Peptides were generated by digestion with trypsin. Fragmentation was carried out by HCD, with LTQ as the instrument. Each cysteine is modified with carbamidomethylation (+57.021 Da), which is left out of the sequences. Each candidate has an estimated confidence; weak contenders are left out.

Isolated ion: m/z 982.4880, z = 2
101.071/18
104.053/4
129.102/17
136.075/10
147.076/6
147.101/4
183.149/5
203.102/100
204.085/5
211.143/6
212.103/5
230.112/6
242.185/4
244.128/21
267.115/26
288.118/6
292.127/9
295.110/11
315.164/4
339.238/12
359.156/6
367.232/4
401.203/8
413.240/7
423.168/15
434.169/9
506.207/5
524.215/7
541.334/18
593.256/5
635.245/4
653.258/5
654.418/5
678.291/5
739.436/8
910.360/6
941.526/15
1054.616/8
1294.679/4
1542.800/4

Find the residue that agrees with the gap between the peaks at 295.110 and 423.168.
The peaks are 128.058 apart, matching glutamine (Q) with residue mass 128.059.

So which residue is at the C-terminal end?
Serine [S].

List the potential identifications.
- MYQTEQELGTEIKPIPS | 99%

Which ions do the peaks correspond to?
ion	m/z
immonium Q	101.071
immonium M	104.053
immonium Y	136.075
int PI-CO	183.149
y2	203.102
int PI	211.143
int QT-H2O	212.103
int QT	230.112
int IK	242.185
a2	267.115
int GTE	288.118
int YQ	292.127
b2	295.110
int IKP	339.238
int QTE	359.156
int ELGT	401.203
y4	413.240
b3	423.168
b4-H2O	506.207
b4	524.215
y5	541.334
b5-H2O	635.245
b5	653.258
y6	654.418
b7	910.360
y9	941.526
y10	1054.616
y12-NH3	1294.679

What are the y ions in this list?
y2, y4, y5, y6, y9 and y10.